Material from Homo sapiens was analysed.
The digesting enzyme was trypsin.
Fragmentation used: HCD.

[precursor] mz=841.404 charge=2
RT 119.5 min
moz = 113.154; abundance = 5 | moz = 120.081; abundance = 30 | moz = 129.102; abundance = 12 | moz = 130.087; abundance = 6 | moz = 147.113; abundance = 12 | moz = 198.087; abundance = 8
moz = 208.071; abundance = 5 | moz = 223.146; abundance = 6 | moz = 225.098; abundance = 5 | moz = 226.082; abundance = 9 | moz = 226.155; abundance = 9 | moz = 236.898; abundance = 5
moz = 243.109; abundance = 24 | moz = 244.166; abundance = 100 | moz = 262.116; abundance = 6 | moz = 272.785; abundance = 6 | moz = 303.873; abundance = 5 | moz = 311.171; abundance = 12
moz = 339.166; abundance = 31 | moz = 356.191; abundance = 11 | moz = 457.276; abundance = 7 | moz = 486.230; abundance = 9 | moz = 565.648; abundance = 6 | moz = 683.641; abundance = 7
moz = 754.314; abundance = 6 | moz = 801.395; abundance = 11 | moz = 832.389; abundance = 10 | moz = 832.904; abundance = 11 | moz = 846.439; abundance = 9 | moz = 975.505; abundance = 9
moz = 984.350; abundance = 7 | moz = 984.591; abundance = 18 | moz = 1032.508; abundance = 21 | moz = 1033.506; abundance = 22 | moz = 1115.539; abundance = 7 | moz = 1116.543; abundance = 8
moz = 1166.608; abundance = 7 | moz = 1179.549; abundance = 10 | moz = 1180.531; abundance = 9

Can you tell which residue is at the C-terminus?
The residue is lysine (K).

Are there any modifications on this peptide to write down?
Yes - oxidation on M5.

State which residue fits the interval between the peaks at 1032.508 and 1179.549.
The observed gap, 147.041, agrees with the residue mass of methionine (M) with oxidation, 147.035.

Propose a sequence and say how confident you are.
QNLFM(+15.99)GENQFNVPK
P(correct): 0.99

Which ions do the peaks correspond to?
imm(F) = 120.08, y1-18 = 129.10, y1-17 = 130.09, y1 = 147.11, b2-18 = 225.10, b2-17 = 226.08, y2-18 = 226.16, b2 = 243.11, y2 = 244.17, int FN = 262.12, int NVP = 311.17, b3-17 = 339.17, b3 = 356.19, y4 = 457.28, b4-17 = 486.23, precursor-18(2+) = 832.39, y7 = 846.44, y9 = 1032.51, y9 iso1 = 1033.51, y10-64 = 1115.54, y10-64 iso1 = 1116.54, y10 = 1179.55

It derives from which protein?
Pantetheinase (VNN1, O95497), residues 179 to 192.

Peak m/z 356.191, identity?
Peak m/z 356.191 -> b3: the first 3 residues (QNL), charge 1+.

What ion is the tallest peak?
The ion observed at m/z 244.166 is y2. It represents the last 2 residues (PK), charge 1+.